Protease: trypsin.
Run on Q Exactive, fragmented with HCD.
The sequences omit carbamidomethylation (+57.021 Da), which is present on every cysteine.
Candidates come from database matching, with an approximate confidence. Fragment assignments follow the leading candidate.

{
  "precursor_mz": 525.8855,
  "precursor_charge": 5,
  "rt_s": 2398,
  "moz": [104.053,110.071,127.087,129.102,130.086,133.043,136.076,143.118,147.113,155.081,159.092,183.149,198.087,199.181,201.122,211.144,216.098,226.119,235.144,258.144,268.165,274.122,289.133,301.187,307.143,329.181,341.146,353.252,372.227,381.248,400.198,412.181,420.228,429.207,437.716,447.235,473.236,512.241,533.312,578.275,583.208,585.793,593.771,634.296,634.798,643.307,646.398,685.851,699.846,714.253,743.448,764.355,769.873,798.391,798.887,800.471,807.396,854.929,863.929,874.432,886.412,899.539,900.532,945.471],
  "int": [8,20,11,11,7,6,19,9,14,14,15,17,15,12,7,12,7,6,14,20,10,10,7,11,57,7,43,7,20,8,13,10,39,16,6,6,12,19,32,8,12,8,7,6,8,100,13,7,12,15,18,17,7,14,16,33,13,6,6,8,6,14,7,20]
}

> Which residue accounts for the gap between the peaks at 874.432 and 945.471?
Gap of 71.039 observed, consistent with residue mass 71.037 for alanine (A).

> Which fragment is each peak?
147.113 y1 | 307.143 y2 | 420.228 y3 | 533.312 y4 | 646.398 y5 | 743.448 y6 | 372.227 y6^2+ | 800.471 y7 | 899.539 y8 | 400.198 b3 | 874.432 b7 | 437.716 b7^2+ | 945.471 b8 | 473.236 b8^2+ | 585.793 b10^2+ | 643.307 b11^2+ | 429.207 b11^3+ | 699.846 b12^2+ | 807.396 b15^2+ | 863.929 b16^2+ | 129.102 y1-H2O | 130.086 y1-NH3 | 289.133 y2-H2O | 634.296 b11-H2O^2+ | 634.798 b11-NH3^2+ | 769.873 b14-H2O^2+ | 798.391 b15-H2O^2+ | 798.887 b15-NH3^2+ | 854.929 b16-H2O^2+ | 235.144 a2 | 127.087 internal GP-CO | 155.081 internal GP | 183.149 internal PL-CO | 198.087 internal ASG-H2O | 211.144 internal PL | 216.098 internal ASG | 226.119 internal PQ | 258.144 internal SGL | 268.165 internal GPL | 274.122 internal IC | 329.181 internal IASG | 341.146 internal PQD | 381.248 internal GPLI | 412.181 internal APQD | 110.071 Imm-H | 133.043 Imm-C(cam) | 136.076 Imm-Y

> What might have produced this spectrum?
VYHSHLHAPQDIASGLVGPLIICK
Confidence: 0.99
Probable co-eluting peptide: HGTDDGMVWMNWK (3+), giving 447.235 y3 | 578.275 y4 | 583.208 b6 | 714.253 b7 | 764.355 y5